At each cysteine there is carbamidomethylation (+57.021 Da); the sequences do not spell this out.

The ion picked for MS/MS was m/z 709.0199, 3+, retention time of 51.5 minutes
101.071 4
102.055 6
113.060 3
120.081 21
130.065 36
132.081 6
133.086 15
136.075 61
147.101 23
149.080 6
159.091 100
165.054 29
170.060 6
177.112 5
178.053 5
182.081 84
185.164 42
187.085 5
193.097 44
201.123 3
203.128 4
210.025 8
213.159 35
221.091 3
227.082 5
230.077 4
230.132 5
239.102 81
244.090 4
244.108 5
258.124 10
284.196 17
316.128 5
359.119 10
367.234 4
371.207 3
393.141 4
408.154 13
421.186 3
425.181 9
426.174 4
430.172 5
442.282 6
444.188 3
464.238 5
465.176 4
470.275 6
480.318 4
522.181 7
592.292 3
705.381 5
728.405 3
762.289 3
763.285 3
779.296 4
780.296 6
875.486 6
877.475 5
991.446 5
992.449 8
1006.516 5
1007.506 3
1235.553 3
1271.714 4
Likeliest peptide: WEQVTTQFVETAIQSETK
Confidence: fairly confident, 90%
Chemical formula: C94H145N23O33
Share of listed intensity explained: 20%
Observed mass: 2124.038 Da
Order not fixed by the main ion series: W1-E2, V4-V9, T11-A12, S15-K18
Labelled peaks: 464.238 (y4) | 592.292 (y5) | 705.381 (y6) | 877.475 (y8) | 1006.516 (y9) | 316.128 (b2) | 444.188 (b3) | 426.174 (b3-H2O) | 101.071 (imm. Q) | 102.055 (imm. E) | 120.081 (imm. F) | 159.091 (imm. W)

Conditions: The origin of the sample is Arabidopsis thaliana. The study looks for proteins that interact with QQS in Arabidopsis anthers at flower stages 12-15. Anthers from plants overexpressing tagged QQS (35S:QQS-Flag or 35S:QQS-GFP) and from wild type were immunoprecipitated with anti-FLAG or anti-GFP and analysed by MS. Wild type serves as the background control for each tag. The digestion used trypsin. Acquired on LTQ with HCD.